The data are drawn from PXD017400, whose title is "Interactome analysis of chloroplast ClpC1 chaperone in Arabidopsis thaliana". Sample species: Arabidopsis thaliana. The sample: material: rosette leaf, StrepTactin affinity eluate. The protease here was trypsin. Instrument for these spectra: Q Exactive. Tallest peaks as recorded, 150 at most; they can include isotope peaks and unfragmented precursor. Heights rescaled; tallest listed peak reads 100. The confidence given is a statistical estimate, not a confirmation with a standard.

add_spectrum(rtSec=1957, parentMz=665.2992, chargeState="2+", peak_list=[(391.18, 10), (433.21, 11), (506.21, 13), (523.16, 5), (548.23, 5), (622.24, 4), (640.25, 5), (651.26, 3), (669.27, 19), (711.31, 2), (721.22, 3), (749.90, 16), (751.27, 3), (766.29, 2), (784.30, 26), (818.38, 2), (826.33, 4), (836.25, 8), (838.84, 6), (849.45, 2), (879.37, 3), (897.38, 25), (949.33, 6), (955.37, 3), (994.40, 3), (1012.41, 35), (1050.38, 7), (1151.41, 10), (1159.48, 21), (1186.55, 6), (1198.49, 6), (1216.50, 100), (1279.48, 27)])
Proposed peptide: IGFDLDYDEKD
Probability correct: 0.99
Modifications: none
Formula: C59H84N12O23
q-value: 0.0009
Neutral mass: 1328.584 Da
Annotated peaks: 391.18 y3 | 433.21 b4 | 506.21 y4 | 651.26 y5-H2O | 669.27 y5 | 766.29 y6-H2O | 784.30 y6 | 879.37 y7-H2O | 897.38 y7 | 994.40 y8-H2O | 1012.41 y8 | 1159.48 y9 | 1198.49 y10-H2O | 1216.50 y10